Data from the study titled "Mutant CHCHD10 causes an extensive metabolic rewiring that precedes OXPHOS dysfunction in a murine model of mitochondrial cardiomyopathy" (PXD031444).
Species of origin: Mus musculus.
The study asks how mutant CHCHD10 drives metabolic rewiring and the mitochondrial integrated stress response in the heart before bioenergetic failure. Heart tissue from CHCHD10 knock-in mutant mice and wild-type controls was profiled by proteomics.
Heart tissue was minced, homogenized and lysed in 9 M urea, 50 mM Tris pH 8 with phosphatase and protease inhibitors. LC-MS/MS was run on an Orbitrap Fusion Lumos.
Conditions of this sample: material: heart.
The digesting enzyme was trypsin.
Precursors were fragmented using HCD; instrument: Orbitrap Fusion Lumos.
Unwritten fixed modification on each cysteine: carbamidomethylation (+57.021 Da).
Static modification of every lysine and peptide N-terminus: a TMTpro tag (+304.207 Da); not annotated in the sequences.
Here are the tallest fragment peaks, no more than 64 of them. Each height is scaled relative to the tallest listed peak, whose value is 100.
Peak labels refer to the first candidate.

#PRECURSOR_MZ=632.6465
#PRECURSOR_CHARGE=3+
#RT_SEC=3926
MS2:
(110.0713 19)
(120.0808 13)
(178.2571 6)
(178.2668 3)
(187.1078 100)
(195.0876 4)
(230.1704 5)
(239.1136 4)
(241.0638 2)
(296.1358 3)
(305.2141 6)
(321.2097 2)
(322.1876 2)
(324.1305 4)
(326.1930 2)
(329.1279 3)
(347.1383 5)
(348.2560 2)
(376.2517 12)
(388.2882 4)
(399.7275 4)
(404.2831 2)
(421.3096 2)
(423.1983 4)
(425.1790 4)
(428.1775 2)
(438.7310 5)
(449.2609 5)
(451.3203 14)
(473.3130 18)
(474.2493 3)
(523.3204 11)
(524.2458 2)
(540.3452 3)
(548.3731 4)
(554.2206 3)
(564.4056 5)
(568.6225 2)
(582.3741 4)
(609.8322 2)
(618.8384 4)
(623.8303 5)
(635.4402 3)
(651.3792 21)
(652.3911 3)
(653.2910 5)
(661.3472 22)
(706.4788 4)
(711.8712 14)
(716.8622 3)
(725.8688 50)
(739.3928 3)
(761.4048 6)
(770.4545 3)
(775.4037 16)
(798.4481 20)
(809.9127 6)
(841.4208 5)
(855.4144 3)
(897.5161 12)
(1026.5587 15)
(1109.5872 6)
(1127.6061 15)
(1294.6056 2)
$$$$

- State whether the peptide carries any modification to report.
  No.

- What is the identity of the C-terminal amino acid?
  It is alanine (A).

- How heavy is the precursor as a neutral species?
  1894.918 Da, i.e. (m/z − 1.00728) × 3.

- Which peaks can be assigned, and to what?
  y2 187.1078, y3 347.1383, b1 376.2517, b2 523.3204, b3 651.3792, b4 798.4481, b5 897.5161, b6 1026.5587, b7 1127.6061, b9++ 661.3472, b10++ 725.8688, b11++ 775.4037, b12++ 855.4144, y3-H2O 329.1279, b7-H2O 1109.5872, b8-H2O++ 623.8303, b10-H2O++ 716.8622, a1 348.2560, a4 770.4545, int(HG) 195.0876, int(TH) 239.1136, int(THG) 296.1358, int(HGE) 324.1305, int(HGEV) 423.1983, int(ETHG) 425.1790, imm(H) 110.0713, imm(F) 120.0808, intact tag 305.2141

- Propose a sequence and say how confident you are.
  AFQFVETHGEVCPA, probability 99%

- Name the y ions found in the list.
  y2 and y3.

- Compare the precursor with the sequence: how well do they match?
  Since the calculated m/z is 632.6476, the error works out to -1.7 ppm.